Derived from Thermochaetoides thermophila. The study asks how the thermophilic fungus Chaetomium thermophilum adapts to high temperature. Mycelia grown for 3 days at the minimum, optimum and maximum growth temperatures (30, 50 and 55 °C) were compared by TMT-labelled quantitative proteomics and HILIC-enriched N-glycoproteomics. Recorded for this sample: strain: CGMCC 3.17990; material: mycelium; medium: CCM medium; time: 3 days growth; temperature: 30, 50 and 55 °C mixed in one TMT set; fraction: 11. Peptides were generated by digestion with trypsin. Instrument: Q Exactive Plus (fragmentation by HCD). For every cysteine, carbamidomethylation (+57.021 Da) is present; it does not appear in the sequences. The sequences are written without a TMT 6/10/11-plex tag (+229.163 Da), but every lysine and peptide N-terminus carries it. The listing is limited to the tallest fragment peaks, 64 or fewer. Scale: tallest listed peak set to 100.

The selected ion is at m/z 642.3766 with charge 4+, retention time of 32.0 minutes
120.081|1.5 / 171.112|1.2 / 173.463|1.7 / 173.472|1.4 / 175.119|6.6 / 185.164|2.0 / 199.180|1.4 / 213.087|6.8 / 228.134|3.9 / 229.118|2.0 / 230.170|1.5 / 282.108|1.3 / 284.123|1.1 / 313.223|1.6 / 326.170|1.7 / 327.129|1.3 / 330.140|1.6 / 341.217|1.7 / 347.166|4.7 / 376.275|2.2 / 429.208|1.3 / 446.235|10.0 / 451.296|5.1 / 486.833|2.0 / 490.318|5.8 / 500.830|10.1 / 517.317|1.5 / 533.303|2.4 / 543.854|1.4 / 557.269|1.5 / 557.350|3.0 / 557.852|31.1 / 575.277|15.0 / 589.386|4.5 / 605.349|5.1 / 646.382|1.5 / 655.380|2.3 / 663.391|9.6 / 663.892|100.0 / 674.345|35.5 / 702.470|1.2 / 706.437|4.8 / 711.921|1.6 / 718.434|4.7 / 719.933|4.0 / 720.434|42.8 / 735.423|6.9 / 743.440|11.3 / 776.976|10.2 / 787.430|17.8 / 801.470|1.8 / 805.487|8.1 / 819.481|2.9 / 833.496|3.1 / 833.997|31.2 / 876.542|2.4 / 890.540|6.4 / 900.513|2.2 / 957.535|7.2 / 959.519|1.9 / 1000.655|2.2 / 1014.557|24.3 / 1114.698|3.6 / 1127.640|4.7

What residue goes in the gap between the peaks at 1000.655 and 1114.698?
It works out to 114.043, which fits asparagine (N) (residue mass 114.043).

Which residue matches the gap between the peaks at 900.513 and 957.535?
Difference 57.022, in line with glycine (G) (residue mass 57.021).

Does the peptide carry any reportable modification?
None to report.

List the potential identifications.
VKNTVNPDIIGGLIVEVGDR, very high

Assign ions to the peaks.
171.112 [int(IG)] | 175.119 [y1] | 213.087 [int(PD)] | 228.134 [int(IGG)] | 229.118 [int(DI)] | 230.170 [intact tag] | 326.170 [int(PDI)] | 327.129 [int(NPD)] | 330.140 [y3-NH3] | 341.217 [int(IIGG)] | 347.166 [y3] | 429.208 [y4-NH3] | 446.235 [y4] | 451.296 [b4++] | 500.830 [b5++] | 557.269 [y5-H2O] | 557.852 [b6++] | 575.277 [y5] | 655.380 [b8-NH3++] | 663.892 [b8++] | 674.345 [y6] | 711.921 [b9-NH3++] | 720.434 [b9++] | 776.976 [b10++] | 787.430 [y7] | 805.487 [b11++] | 833.997 [b12++] | 890.540 [b13++] | 900.513 [y8] | 957.535 [y9] | 1000.655 [b5] | 1014.557 [y10] | 1114.698 [b6] | 1127.640 [y11]

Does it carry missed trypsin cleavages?
Missed after K2; count 1.

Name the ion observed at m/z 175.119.
m/z 175.119 is identified as y1, representing the last residue (R), charge 1+.

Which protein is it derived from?
ATP synthase subunit 5, mitochondrial (CTHT_0005850, G0RY90, Chaetomium thermophilum), residues 185 to 204.